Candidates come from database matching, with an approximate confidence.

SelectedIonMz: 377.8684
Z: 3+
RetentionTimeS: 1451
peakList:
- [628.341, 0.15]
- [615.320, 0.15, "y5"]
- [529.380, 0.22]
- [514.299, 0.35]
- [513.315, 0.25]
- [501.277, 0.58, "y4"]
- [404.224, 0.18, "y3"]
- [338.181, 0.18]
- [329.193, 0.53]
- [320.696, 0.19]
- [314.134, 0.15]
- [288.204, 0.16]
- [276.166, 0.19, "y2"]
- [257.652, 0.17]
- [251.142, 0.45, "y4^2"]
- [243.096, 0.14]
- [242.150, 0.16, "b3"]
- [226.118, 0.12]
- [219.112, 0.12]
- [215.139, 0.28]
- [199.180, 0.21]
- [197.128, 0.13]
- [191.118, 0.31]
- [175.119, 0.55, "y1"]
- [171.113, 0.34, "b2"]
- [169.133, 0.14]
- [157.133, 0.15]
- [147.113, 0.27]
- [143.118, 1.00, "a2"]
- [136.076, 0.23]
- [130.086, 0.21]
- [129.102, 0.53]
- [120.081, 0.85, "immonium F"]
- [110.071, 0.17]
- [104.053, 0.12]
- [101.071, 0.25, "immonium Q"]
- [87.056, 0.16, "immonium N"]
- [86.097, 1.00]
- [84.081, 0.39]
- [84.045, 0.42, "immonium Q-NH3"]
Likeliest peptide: AVAFQNPQTR
Chance of being right: 99%
Alternatives: none
PTMs: none; Elemental formula: C49H78N16O15; Calculated mass: 1130.5833 Da; Share of listed intensity explained: 43%; Backbone bonds with an ion: 7 of 9; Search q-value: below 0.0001; Organism: Rattus norvegicus

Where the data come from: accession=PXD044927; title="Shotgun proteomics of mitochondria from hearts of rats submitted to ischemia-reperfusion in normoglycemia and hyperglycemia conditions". The analysed material came from Rattus norvegicus. Study of how hyperglycemia affects heart sensitivity to ischemia-reperfusion. Isolated rat hearts were perfused ex vivo with normoglycemic or hyperglycemic Krebs-Henseleit buffer and submitted to ischemia-reperfusion, and cardiac mitochondria were analysed by label-free shotgun proteomics. Sample details: material: cardiac mitochondria; treatment: ex vivo ischemia-reperfusion; medium: hyperglycemic Krebs-Henseleit buffer. The peptides come from proteins digested with trypsin. The instrument was Q Exactive HF.